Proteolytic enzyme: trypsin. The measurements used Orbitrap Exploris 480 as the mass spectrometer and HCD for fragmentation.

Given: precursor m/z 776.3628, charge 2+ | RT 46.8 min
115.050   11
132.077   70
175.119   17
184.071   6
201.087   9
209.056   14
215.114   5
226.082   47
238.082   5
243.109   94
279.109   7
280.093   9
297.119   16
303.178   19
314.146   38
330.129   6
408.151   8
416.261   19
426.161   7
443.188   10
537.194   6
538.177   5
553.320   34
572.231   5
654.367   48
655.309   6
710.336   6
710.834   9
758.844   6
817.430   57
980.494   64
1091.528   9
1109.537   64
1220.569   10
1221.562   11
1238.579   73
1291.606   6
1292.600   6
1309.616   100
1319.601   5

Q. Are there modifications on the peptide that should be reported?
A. No reportable modification.

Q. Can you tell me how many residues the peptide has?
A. 12 residues in total.

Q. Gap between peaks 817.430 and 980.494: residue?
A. The gap equals 163.064 and corresponds to tyrosine (Y), which has a residue mass of 163.063.

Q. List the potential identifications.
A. NQAEEYYTHLQR
ID confidence: almost certain, 99%

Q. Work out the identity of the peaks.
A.
175.119 → y1
201.087 → int. AE
215.114 → a2
226.082 → b2-NH3
243.109 → b2
297.119 → b3-NH3
303.178 → y2
314.146 → b3
330.129 → int. AEE
416.261 → y3
426.161 → b4-NH3
443.188 → b4
553.320 → y4
572.231 → b5
654.367 → y5
655.309 → y10++
710.336 → y11-H2O++
710.834 → y11-NH3++
817.430 → y6
980.494 → y7
1091.528 → y8-H2O
1109.537 → y8
1220.569 → y9-H2O
1221.562 → y9-NH3
1238.579 → y9
1291.606 → y10-H2O
1292.600 → y10-NH3
1309.616 → y10

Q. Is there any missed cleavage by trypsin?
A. Zero.

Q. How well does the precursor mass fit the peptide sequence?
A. Calculation gives m/z 776.3630, hence an error of -0.2 ppm.

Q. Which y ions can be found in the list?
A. y1, y2, y3, y4, y5, y6, y7, y8, y9 and y10.